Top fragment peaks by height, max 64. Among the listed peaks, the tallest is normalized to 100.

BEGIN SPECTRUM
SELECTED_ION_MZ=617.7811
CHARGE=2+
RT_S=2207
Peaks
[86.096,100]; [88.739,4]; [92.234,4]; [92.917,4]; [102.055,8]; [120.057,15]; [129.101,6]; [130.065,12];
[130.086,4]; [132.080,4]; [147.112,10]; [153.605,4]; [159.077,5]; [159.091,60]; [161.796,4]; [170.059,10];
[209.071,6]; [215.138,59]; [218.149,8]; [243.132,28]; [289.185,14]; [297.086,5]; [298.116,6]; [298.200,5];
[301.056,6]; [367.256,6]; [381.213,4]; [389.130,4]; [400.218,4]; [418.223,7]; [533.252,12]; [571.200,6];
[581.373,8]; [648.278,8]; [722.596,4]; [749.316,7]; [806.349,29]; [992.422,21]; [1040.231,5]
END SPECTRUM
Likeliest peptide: IEWGTDDEAAK
Certainty: 99%
Formula: C53H79N13O21; Error: -3.0 ppm; Intensity explained: 77%; Bonds covered: 9 of 10; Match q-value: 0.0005; Protein's organism: Nitrospira moscoviensis; Neutral mass: 1233.548 Da
Marked peaks:
86.096,immonium L/I
102.055,immonium E
129.101,y1-H2O+
130.086,y1-NH3+
147.112,y1+
159.077,int GT
159.091,immonium W
215.138,a2+
218.149,y2+
243.132,b2+
289.185,y3+
389.130,int GTDD
400.218,y4-H2O+
418.223,y4+
533.252,y5+
648.278,y6+
749.316,y7+
806.349,y8+
992.422,y9+

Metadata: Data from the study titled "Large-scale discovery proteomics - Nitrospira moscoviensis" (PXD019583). The sample was sourced from Nitrospira moscoviensis. Experimental condition: run type: fraction series; strain: M-1; genome: NZ_CP011801.1; material: cells; medium: NOB mineral salts medium with nitrite; setting: membrane bioreactor, steady state; extract: soluble protein fraction, high pH reversed-phase fractionated; fraction: high pH fraction 1. Protease: trypsin. Mass spectrometer: Q Exactive.